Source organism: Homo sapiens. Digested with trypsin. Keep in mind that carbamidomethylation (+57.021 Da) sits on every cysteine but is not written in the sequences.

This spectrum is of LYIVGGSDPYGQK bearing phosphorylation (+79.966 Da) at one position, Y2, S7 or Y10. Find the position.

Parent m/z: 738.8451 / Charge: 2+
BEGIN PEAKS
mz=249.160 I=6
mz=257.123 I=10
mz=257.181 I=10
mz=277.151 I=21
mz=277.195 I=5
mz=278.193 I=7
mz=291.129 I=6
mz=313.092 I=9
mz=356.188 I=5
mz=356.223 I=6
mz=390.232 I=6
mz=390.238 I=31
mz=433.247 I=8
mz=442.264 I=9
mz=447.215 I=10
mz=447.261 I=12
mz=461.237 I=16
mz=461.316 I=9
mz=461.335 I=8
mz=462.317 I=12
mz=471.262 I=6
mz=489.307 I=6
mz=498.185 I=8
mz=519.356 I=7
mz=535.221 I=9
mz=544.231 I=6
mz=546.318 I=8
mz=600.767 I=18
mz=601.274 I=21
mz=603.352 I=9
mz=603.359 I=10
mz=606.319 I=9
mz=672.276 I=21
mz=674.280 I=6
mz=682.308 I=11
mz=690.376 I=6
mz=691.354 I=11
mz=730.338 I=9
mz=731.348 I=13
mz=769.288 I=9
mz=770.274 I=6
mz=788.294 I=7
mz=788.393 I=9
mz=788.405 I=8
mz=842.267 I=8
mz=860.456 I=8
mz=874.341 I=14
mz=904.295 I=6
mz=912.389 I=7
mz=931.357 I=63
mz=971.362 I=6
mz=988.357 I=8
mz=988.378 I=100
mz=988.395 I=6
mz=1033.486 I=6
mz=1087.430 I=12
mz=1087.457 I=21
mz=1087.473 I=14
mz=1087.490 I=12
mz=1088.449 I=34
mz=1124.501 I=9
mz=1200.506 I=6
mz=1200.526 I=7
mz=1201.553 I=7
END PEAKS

The ion evidence from y_5 at 672.276 and b_7 at 690.376 matches a modified Y10 and not a modification on S7. Evidence: b_3 at 390.238, y_8 at 931.357 and y_9 at 988.378. Fits Y10. Does not fit Y2. site: Y10 | peptide: LYIVGGSDPY(ph)GQK.

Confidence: very strong
Marked peaks: 672.276 [y_5]; 874.341 [y_7]; 931.357 [y_8]; 988.378 [y_9]; 1087.457 [y_10]; 544.231 [y_10(2+)]; 1200.526 [y_11]; 600.767 [y_11(2+)]; 682.308 [y_12(2+)]; 277.151 [b_2]; 390.238 [b_3]; 489.307 [b_4]; 546.318 [b_5]; 603.352 [b_6]; 690.376 [b_7]; 769.288 [y_6-H2O]; 770.274 [y_6-NH3]; 971.362 [y_9-NH3]; 535.221 [y_10-H2O(2+)]; 249.160 [a_2]; 461.316 [a_4]; 730.338 [p-NH3(2+)]; 433.247 [int YIVG]; 601.274 [y_11(2+) M+1]